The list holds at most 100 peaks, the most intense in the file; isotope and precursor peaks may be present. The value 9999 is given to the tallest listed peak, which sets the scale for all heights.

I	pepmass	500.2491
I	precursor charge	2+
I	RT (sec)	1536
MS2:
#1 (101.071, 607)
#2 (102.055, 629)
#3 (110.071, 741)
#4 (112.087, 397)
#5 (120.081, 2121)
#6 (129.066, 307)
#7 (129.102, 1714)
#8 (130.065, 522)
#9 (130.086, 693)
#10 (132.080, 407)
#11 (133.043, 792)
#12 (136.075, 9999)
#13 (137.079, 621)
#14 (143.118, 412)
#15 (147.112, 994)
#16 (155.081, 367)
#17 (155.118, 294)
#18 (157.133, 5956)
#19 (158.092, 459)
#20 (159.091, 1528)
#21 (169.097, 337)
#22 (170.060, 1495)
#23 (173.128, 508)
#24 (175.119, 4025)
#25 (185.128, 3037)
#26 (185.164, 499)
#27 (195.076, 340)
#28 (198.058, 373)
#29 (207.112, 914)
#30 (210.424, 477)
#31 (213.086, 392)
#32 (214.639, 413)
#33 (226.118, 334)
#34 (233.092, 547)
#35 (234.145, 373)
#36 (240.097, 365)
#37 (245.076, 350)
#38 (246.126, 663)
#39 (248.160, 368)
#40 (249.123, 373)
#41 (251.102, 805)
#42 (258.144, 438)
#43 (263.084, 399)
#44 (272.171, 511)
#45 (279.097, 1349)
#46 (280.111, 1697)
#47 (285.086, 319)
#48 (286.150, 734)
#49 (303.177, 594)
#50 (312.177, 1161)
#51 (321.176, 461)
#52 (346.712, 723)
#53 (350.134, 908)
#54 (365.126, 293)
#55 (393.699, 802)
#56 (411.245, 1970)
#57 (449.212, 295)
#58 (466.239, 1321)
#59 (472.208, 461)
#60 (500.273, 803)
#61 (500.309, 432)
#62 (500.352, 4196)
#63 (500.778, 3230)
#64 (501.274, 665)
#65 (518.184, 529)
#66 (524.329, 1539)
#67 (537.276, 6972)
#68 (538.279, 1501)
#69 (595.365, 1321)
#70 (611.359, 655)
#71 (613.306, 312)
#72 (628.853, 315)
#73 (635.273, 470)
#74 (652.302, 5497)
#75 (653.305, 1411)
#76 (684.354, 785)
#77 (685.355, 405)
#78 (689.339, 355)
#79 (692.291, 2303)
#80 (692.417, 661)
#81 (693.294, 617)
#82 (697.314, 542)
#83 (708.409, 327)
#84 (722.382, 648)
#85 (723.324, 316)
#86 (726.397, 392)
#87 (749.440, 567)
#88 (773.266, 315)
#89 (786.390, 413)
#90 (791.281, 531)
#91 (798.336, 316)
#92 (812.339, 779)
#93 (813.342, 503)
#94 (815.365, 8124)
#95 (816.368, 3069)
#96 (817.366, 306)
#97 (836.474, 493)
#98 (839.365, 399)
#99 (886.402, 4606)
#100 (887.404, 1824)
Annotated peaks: 175.119: y1, 303.177: y2, 466.239: y3, 537.276: y4, 652.302: y5, 815.365: y6, 886.402: y7, 185.128: b2, 697.314: b6, 158.092: y1-NH3, 286.150: y2-NH3, 449.212: y3-NH3, 635.273: y5-NH3, 798.336: y6-NH3, 157.133: a2, 251.102: int(YD-CO), 279.097: int(YD), 350.134: int(AYD), 101.071: Q immonium, 112.087: R-NH3 immonium, 136.075: Y immonium, 137.079: Y immonium isotope, 538.279: y4 isotope, 653.305: y5 isotope, 816.368: y6 isotope, 817.366: y6 2nd isotope, 887.404: y7 isotope
Rank 1: LAYDAYQR (very high)
PTMs: none; Calculated monoisotopic mass: 998.4821 Da; Mass error: +1.5 ppm; Share of listed intensity explained: 55%
Probably co-isolated: QEYDESGPAIVHR/3 at m/z 500.91, with 312.177: y2, 411.245: y3, 524.329: y4, 595.365: y5, 692.417: y6, 749.440: y7, 836.474: y8

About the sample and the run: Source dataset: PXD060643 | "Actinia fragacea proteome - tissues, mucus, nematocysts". The sample was sourced from Actinia fragacea. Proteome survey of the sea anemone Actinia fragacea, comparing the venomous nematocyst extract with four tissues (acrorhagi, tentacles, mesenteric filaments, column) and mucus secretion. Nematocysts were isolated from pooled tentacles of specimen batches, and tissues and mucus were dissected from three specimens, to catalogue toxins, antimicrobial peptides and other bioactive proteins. Recorded for this sample: material: nematocysts; extract: SDT buffer protein extract, trypsin digest. The protease here was trypsin. Acquisition was done on Q Exactive HF.